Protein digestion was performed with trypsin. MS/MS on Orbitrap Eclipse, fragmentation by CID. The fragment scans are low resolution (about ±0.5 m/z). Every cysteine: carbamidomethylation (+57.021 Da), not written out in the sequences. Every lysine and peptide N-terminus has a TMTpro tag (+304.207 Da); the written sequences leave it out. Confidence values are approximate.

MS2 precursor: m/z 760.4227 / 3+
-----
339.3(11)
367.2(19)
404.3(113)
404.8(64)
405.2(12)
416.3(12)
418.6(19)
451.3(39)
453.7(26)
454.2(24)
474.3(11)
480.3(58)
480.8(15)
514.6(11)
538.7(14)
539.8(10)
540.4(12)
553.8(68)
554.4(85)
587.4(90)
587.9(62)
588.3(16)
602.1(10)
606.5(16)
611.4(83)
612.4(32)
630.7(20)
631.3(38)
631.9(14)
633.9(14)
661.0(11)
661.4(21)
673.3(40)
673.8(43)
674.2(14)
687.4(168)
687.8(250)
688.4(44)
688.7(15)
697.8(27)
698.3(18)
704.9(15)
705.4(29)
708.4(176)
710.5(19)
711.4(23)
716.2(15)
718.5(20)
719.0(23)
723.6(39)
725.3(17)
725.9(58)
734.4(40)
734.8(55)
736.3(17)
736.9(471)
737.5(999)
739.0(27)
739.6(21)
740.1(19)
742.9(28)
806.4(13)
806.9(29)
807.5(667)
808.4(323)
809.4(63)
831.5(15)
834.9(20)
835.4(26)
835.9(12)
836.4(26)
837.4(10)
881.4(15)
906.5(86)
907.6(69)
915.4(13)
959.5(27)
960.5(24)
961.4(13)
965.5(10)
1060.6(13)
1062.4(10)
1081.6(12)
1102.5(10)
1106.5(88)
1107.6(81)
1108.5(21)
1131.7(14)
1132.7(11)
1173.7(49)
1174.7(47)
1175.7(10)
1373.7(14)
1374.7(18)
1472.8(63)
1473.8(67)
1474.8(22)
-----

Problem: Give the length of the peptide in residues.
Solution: The peptide has 14 residues.

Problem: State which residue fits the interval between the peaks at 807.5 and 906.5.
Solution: Spacing 99.0 -> valine (V), residue mass 99.1.

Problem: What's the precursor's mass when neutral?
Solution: The expression (m/z − 1.00728) × 3 evaluates to 2278.246 Da.

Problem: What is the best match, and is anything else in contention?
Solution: HM[Oxidation]LEQFPGIVPVCK - 0.99

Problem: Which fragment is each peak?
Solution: 807.5 is y4, 736.9 is b10(2+), 808.4 is y4 M+1, 687.8 is b9(2+), 404.3 is y4(2+), 587.4 is y8(2+), 1106.5 is b6, 906.5 is y5, 611.4 is y2, 553.8 is b6(2+), 1473.8 is b10 M+1, 1472.8 is b10, 480.3 is b5(2+), 1173.7 is y8, 451.3 is y1, 612.4 is y2 M+1, 959.5 is b5, 630.7 is b8(2+)

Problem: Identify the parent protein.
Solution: Alanine racemase N-terminal domain-containing protein (KY5_4040, A0A291QBW1), residues 18 to 31.

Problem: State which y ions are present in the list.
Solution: y1, y2, y4, y5 and y8.

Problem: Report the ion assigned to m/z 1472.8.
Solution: Ion: b10. m/z: 1472.8. Corresponds to the first 10 residues (HMLEQFPGIV), charge 1+.